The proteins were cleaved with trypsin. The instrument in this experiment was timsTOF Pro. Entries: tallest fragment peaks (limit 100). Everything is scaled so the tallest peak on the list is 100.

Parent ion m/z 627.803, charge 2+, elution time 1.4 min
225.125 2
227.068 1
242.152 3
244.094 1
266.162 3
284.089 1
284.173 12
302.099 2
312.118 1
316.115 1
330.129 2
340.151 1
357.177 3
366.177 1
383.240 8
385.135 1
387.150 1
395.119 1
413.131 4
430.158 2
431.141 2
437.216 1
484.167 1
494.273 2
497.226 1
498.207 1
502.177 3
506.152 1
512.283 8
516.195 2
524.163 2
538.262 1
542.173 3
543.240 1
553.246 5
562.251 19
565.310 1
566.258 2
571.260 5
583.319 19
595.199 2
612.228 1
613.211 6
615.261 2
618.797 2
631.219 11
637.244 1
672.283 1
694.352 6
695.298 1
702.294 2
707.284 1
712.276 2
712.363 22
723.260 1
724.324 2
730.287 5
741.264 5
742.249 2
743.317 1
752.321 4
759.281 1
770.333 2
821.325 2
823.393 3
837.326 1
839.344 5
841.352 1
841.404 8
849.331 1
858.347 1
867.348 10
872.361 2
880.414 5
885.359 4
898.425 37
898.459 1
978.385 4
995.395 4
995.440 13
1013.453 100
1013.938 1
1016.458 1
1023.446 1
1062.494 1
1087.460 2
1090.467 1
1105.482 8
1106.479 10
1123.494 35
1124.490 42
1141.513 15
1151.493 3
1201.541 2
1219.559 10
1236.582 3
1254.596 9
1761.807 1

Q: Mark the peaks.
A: y(2) +HK at 284.173; y(3) +V at 383.240; y(4) +E at 512.283; y(5) +A at 583.319; y(6) +E at 712.363; y(7) +E at 841.404; y(8) +G at 898.425; y(9) +D at 1013.453; y(10) +Q at 1141.513; y(10)^2+ at 571.260; b(2) +LQ at 242.152; b(3) +D at 357.177; b(5) +GE at 543.240; b(6) +E at 672.283; b(7) +A at 743.317; b(8) +E at 872.361; y(2)-H2O at 266.162; y(4)-H2O at 494.273; y(5)-H2O at 565.310; y(6)-H2O at 694.352; y(7)-H2O at 823.393; y(8)-H2O at 880.414; y(9)-H2O at 995.440; y(10)-H2O at 1123.494; y(10)-NH3 at 1124.490; y(10)-H2O^2+ at 562.251; b(2)-NH3 at 225.125; b(3)-NH3 at 340.151; parent-H2O^2+ at 618.797; parent at 1254.596; int(QD) at 244.094; int(DGE-H2O) at 284.089; int(DGE) at 302.099; int(EEA-H2O) at 312.118; int(GEE) at 316.115; int(EEA) at 330.129; int(EVH) at 366.177; int(GEEA) at 387.150; int(QDGE) at 430.158; int(DGEE) at 431.141; int(AEVH) at 437.216

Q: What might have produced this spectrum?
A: LQDGEEAEVHK - 0.99

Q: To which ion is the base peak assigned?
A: The peak at m/z 1013.453 is assigned to y(9), which represents the last 9 residues (DGEEAEVHK), charge 1+.